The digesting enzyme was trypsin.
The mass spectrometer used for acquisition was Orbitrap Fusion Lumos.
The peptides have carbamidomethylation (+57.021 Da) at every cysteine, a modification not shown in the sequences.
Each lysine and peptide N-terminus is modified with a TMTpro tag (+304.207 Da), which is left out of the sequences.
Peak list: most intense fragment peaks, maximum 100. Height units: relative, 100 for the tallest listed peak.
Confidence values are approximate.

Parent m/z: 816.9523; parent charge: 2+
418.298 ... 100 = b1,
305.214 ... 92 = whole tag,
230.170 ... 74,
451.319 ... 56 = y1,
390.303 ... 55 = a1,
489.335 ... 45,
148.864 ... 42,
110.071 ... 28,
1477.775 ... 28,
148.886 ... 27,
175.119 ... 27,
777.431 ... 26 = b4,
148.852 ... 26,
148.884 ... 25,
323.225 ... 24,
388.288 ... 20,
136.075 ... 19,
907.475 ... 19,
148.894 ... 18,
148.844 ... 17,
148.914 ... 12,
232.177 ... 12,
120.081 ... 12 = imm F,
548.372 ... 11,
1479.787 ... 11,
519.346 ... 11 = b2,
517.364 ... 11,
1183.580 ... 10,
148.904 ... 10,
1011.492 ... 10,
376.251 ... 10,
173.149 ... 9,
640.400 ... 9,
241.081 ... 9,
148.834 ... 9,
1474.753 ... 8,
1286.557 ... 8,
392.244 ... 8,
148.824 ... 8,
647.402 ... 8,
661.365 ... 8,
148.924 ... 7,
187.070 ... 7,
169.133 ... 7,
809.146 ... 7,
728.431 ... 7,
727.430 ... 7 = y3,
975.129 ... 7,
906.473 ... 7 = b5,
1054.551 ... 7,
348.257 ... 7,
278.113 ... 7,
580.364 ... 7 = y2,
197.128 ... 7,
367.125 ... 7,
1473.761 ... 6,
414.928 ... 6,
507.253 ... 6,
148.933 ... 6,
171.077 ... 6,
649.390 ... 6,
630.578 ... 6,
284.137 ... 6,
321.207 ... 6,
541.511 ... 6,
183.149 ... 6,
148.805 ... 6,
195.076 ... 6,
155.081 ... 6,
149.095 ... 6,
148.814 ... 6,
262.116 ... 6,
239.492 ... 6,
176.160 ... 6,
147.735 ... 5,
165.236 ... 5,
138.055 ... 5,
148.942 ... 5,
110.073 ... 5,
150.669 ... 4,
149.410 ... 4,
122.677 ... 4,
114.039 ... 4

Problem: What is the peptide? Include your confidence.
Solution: ITEEEFEK
P(correct): 98%